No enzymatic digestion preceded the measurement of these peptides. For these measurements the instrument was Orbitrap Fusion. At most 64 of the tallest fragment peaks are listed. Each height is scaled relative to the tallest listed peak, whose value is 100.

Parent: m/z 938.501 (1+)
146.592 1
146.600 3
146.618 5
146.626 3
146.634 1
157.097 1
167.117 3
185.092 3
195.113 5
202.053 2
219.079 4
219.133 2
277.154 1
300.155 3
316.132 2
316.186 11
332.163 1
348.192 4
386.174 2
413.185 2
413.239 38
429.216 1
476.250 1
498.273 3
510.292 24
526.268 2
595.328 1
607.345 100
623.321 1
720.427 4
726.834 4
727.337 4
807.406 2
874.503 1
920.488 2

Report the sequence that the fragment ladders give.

With m/z 938.501 and charge 1+, the precursor has a neutral mass of 937.494 Da.

Reading the y ions from the C-terminus, with water plus a proton (19.018) as the start:
y2 219.133: +200.115 = possibly L/I + S, or T + V
y3 316.186: +97.053 = P
y4 413.239: +97.053 = P
y5 510.292: +97.053 = P
y6 607.345: +97.053 = P
y7 720.427: +113.082 = L/I
Beyond the last y ion, up to the whole peptide (MH+): 218.07 = possibly A + M(+15.99), or M + S

b ions in order from the N-terminus, measured from a proton (1.007):
b2 219.079: +218.072 = possibly A + M(+15.99), or M + S
b3 332.163: +113.084 = L/I
b4 429.216: +97.053 = P
b5 526.268: +97.052 = P
b6 623.321: +97.053 = P
b8 807.406: +184.085 = possibly P + S
Mass difference, last b ion to MH+ minus H2O: 113.08 = L/I

Between the cleavages of b 807.406 and y 219.133, by the precursor mass: 87.03 = S

What the steps support is [gap 218.072]LPPPPSL; they leave the rest open. Read L as L or I.

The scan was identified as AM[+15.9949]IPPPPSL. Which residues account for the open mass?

AM[+15.9949] accounts for the 218.072 gap (calc. 218.073).
Calculated mass 937.494 Da; observed 937.494 Da.

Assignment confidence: confident
Fragment matches:
- y(2) +SL, 219.133
- y(3) +P, 316.186
- y(4) +P, 413.239
- y(5) +P, 510.292
- y(6) +P, 607.345
- y(7) +I, 720.427
- b(2) +AM[+15.9949], 219.079
- b(3) +I, 332.163
- b(4) +P, 429.216
- b(5) +P, 526.268
- b(6) +P, 623.321
- b(8) +PS, 807.406
- a(5), 498.273
- a(6), 595.328
- precursor-64, 874.503
- precursor-18, 920.488
- int PS-28, 157.097
- int PP-28, 167.117
- int PS, 185.092
- int PP, 195.113
- int PPPPS, 476.250